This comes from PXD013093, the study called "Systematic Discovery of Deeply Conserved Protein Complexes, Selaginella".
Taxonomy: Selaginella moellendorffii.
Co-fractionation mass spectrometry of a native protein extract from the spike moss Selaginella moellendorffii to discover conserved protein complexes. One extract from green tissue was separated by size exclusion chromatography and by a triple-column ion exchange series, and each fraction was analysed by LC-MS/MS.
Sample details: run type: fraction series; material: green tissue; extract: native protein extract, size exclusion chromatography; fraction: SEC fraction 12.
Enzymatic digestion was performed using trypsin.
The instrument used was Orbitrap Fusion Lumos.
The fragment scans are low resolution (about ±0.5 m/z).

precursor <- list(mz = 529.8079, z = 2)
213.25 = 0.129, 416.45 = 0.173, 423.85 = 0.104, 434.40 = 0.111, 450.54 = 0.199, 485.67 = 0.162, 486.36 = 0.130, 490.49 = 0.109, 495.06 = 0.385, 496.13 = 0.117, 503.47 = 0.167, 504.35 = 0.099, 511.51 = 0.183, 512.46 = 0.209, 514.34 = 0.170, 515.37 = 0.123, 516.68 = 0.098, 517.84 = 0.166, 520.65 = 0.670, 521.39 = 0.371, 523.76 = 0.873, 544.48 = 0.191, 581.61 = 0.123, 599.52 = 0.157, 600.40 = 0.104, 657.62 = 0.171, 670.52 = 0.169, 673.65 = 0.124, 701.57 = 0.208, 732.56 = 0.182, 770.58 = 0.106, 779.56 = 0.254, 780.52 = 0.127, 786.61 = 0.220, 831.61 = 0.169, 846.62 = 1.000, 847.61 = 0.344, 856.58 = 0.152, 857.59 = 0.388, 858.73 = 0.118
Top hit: LVNEITELK
Match confidence: 90%
Lower-ranked matches: nothing close
Modified residues: none | Formula: C47H83N11O16 | Theoretical neutral mass: 1057.6019 Da | Intensity explained: 30% | Backbone bonds with an ion: 4 of 8 | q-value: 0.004 | Precursor neutral mass: 1057.601 Da
Ion assignments: 213.25 b2, 423.85 y7²⁺, 490.49 y4, 520.65 precursor-H2O²⁺, 670.52 b6, 732.56 y6, 846.62 y7, 847.61 y7 iso1